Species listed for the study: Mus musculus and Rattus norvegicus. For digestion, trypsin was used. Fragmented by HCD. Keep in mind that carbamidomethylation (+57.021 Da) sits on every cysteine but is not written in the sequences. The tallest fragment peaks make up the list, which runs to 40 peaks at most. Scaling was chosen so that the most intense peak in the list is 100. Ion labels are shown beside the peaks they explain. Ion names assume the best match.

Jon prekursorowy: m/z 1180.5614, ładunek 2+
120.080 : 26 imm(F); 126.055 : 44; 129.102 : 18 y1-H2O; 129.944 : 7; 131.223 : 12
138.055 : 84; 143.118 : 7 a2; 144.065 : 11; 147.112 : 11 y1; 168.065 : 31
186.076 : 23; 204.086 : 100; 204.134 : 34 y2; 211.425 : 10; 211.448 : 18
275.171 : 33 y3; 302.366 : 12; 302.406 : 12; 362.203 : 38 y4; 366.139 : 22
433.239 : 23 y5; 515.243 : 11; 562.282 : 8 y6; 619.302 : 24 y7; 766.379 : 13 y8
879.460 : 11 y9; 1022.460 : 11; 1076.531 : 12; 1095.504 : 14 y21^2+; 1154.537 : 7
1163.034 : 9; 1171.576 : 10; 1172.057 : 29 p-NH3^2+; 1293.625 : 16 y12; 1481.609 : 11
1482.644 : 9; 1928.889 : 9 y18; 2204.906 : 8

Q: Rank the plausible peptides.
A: GLFGGSGQTFDREELFGEASAGK (99%)

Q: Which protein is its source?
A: Syntaxin-binding protein 5-like (Stxbp5l, Q5DQR4, Mus musculus), residues 1084 to 1106; it is shared, with other genes numbering 1.

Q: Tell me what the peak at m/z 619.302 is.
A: m/z 619.302 is y7: the last 7 residues (GEASAGK), charge 1+.